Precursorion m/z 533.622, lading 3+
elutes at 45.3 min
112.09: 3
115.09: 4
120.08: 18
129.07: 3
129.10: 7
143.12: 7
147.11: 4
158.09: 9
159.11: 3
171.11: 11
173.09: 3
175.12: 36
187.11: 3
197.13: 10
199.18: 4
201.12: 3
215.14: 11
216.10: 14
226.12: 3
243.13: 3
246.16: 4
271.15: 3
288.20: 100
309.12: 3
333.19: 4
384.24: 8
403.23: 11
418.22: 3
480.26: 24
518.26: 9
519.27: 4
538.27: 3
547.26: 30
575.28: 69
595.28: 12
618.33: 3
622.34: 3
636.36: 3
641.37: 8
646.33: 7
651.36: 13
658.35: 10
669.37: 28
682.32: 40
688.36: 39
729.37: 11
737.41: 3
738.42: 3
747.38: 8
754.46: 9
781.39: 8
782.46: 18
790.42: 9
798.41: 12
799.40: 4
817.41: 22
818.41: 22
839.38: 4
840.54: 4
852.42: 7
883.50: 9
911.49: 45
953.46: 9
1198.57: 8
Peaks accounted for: 175.12 -> y1, 288.20 -> y2, 403.23 -> y3, 518.26 -> y4, 575.28 -> y5, 688.36 -> y6, 817.41 -> y7, 171.11 -> b2, 384.24 -> b4, 669.37 -> b7, 782.46 -> b8, 911.49 -> b9, 158.09 -> y1-NH3, 799.40 -> y7-H2O, 651.36 -> b7-H2O, 143.12 -> a2, 641.37 -> a7, 754.46 -> a8, 883.50 -> a9, 197.13 -> internal TL-H2O, 215.14 -> internal TL, 243.13 -> internal LE, 271.15 -> internal GGR, 112.09 -> immonium R-NH3
Candidate sequences:
  IGGRPSTLELGDDLR (secure)
Elemental formula: C67H115N21O24
Bonds covered: 10 of 14
Apparently also in the isolation window: RFNEVTAVSDFSAR, charge 3, m/z 533.60; its peaks: 246.16 -> y2, 333.19 -> y3, 418.22 -> b3, 480.26 -> y4, 547.26 -> b4, 595.28 -> y5, 646.33 -> b5, 682.32 -> y6, 747.38 -> b6, 818.41 -> b7, 852.42 -> y8, 953.46 -> y9

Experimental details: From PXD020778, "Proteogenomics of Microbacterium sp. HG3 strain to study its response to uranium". Species of origin: Microbacterium sp. Conditions of this sample: strain: HG3. Proteolysis was carried out with trypsin. The spectra were recorded on Q Exactive HF.